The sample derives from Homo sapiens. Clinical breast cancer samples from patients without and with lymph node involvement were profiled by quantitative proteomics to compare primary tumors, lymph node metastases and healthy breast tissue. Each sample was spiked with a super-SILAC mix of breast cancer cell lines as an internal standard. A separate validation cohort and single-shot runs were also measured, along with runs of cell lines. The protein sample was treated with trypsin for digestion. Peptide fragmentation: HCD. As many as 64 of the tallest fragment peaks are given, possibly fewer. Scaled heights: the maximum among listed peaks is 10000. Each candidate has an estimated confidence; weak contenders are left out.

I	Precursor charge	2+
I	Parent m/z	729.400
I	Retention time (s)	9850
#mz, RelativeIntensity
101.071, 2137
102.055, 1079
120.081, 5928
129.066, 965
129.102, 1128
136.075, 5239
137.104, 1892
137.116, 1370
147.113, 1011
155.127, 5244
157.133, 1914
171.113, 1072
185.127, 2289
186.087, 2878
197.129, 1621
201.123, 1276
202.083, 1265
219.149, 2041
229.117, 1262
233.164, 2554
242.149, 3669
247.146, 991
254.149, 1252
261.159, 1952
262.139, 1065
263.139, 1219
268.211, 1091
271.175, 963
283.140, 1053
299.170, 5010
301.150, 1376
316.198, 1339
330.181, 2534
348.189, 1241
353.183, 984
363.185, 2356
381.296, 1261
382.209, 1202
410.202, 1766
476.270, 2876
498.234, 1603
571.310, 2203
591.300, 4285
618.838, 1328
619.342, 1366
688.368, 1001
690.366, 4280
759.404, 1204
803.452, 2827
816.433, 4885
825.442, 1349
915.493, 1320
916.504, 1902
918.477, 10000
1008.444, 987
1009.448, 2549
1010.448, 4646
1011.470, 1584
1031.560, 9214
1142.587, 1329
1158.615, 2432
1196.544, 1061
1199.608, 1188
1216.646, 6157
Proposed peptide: GALGQLDIVDLTDK (firm, 99%)
Chemical formula: C63H108N16O23; Calculated monoisotopic mass: 1456.7773 Da; Bonds covered: 12 of 13; Source protein: Pyrin domain-containing protein 1 (PYDC1, Q8WXC3); Location: 42-55; Neutral mass: 1456.785 Da; Residues the ladder does not order: G1-A2
Peak assignments: 918.477: y8+; 1031.560: y9+; 1216.646: y11+; 299.170: b4+; 591.300: y5+; 690.366: y6+; 242.149: b3+; 186.087: int. GQ; 476.270: y4+; 803.452: y7+; 363.185: y3+; 185.127: int. AL; 571.310: y10-H2O++; 101.071: a2+; 157.133: int. AL-CO; 410.202: b5-NH3+; 1142.587: y10-NH3+; 201.123: int. LD-CO; 229.117: int. LD; 1199.608: y11-NH3+; 129.102: y1-H2O+; 171.113: int. LG; 262.139: y2+; 147.113: y1+; 129.066: b2+; 271.175: a4+